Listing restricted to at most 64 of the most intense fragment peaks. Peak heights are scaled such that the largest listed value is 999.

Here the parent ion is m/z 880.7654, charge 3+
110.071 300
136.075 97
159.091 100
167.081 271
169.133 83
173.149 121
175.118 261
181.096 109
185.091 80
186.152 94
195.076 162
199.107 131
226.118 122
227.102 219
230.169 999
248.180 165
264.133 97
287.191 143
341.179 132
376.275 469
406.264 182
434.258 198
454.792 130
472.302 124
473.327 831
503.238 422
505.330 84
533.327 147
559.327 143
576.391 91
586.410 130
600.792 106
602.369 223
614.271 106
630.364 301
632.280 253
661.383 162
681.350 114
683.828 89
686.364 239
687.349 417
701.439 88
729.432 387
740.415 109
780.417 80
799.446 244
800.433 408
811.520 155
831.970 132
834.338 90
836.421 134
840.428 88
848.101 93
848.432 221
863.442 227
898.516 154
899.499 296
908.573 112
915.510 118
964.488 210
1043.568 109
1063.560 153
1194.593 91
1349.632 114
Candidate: (tmt)-GFVQSDTVLPS(ph)PIRSDEPAC(cam)R (prob. 99%)
PTMs: a TMT 6/10/11-plex tag on the N-terminus, phosphorylation on S11 and carbamidomethylation on C20
Calculated mass: 2639.2618 Da
Mass error: +4.8 ppm
Explained intensity: 34%
Bond coverage: 12 of 20
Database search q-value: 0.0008
Observed mass: 2639.274 Da
Order not shown by the fragments: S5-D6, L9-S11, P12-R14, S15-D16, P18-C20
What each peak is: 230.169 = whole tag, 503.238 = y4, 175.118 = y1, 632.280 = y5, 863.442 = b6, 848.432 = parent-H3PO4³⁺ iso1, 964.488 = b7, 434.258 = b2, 406.264 = a2, 661.383 = b4, 1063.560 = b8, 533.327 = b3, 287.191 = b1, 614.271 = y5-H2O, 600.792 = y10²⁺, 848.101 = parent-H3PO4³⁺, 834.338 = y7, 683.828 = y12-H3PO4²⁺, 840.428 = y15-H3PO4²⁺, 505.330 = a3

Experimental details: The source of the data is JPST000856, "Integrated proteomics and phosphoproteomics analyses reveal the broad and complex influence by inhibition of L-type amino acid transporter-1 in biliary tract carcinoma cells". Biological source: Homo sapiens. Conditions of this sample: strain: HuCCT1; material: biliary tract cancer cells; extract: IMAC phosphopeptide enrichment. Protease for the digest: trypsin. Instrument for these spectra: Q Exactive.